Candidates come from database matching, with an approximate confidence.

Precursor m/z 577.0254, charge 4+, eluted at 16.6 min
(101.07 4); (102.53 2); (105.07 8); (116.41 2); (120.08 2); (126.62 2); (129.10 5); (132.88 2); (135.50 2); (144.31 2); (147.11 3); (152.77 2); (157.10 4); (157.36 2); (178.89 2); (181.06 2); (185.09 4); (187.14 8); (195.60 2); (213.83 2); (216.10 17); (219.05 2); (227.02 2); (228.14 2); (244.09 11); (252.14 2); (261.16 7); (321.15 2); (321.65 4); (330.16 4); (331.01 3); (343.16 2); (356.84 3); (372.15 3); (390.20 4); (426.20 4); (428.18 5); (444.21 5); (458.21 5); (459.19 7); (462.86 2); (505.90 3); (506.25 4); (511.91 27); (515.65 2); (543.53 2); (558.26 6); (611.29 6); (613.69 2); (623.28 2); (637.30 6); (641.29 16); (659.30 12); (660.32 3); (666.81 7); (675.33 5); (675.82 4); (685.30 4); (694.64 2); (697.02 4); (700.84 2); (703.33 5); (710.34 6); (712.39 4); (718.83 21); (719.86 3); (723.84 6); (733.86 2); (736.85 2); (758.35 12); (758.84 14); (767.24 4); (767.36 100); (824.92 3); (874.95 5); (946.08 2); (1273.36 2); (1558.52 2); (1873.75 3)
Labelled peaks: 147.11 (y(1)+), 261.16 (y(2)+), 390.20 (y(3)+), 195.60 (y(3)++), 611.29 (y(10)++), 718.83 (y(12)++), 767.36 (y(13)++), 511.91 (y(13)+++), 216.10 (b(2)+), 459.19 (b(4)+), 558.26 (b(5)+), 659.30 (b(6)+), 129.10 (y(1)-H2O+), 666.81 (y(11)-NH3++), 758.35 (y(13)-H2O++), 758.84 (y(13)-NH3++), 641.29 (b(6)-H2O+), 157.10 (internal-PS-CO), 185.09 (internal-PS), 228.14 (internal-QV), 244.09 (internal-QN(deam)), 343.16 (internal-N(deam)QV), 372.15 (internal-QN(deam)Q), 101.07 (immonium Q)
Best hit: SQN(deam)QVTIPSQDQEHGHKENK
Posterior probability: 0.50
Alternatives: SQNQ(deam)VTIPSQDQEHGHKENK - 0.45
Localization is not certain.
Taxon: Homo sapiens

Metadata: Sample source (organism): Homo sapiens. Digestion enzyme: trypsin. Spectra were acquired by HCD fragmentation.